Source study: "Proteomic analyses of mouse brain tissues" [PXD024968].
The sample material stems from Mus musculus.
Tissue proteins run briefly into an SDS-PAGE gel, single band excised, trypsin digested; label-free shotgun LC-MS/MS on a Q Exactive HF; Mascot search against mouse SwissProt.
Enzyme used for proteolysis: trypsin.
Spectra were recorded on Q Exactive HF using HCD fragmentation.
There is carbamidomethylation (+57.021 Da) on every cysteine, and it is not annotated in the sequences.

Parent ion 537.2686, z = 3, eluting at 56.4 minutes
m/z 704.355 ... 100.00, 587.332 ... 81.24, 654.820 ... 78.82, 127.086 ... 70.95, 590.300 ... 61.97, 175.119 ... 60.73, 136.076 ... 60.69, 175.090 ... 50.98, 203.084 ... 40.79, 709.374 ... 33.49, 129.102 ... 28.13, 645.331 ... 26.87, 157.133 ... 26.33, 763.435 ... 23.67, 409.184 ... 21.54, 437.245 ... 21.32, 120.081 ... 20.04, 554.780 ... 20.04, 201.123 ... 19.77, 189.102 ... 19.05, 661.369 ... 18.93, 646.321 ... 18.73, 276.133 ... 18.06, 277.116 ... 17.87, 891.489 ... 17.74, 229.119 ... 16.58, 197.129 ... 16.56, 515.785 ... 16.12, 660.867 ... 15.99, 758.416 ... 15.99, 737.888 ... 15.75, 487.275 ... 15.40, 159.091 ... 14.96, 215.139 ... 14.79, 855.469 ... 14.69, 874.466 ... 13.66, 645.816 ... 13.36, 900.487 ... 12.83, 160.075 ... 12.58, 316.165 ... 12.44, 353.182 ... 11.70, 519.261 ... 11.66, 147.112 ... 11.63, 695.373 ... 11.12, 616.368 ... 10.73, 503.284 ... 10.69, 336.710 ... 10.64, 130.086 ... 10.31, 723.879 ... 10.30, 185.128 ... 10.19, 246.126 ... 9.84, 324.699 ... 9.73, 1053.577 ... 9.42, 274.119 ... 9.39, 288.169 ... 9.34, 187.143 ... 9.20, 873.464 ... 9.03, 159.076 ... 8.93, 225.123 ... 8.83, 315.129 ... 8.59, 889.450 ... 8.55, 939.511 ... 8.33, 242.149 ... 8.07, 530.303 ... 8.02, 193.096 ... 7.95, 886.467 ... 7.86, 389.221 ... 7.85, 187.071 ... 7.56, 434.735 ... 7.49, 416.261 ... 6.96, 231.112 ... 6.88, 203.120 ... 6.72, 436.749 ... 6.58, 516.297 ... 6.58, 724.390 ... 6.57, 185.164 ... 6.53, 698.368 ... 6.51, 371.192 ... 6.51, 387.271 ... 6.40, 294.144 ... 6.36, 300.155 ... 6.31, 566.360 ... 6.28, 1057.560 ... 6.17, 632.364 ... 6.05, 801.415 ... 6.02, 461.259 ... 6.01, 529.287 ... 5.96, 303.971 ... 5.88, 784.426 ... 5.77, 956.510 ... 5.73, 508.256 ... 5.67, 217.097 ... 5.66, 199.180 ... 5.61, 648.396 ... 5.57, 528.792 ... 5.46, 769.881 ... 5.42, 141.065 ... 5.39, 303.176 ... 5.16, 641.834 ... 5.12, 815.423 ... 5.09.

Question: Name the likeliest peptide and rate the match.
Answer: AMVEAAMEEGIFRR (90%)

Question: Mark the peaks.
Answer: imm F at 120.08, a2 at 175.09, y1 at 175.12, b2 at 203.08, internal-AAM at 274.12, internal-VEA at 300.16, y5 2+ at 324.70, internal-VEAA at 371.19, y6 2+ at 389.22, y3-NH3 at 461.26, y8 2+ at 519.26, y9 2+ at 554.78, y10 2+ at 590.30, y11-H2O 2+ at 645.82, y11-H2O 2+ M+1 at 646.32, y5 at 648.40, y11 2+ at 654.82, y12 2+ at 704.36, y13 2+ at 769.88, y7-NH3 at 889.45

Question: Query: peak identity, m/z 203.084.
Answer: m/z 203.084, ion b2, the first 2 residues (AM), charge 1+.

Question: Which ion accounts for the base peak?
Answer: The peak at m/z 704.355 belongs to y12 2+, i.e. the last 12 residues (VEAAMEEGIFRR), charge 2+.

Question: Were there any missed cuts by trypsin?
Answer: No cut occurred after R13, so the count is 1.

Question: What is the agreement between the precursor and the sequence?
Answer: Using the theoretical m/z of 537.2657, one obtains an error of +5.4 ppm.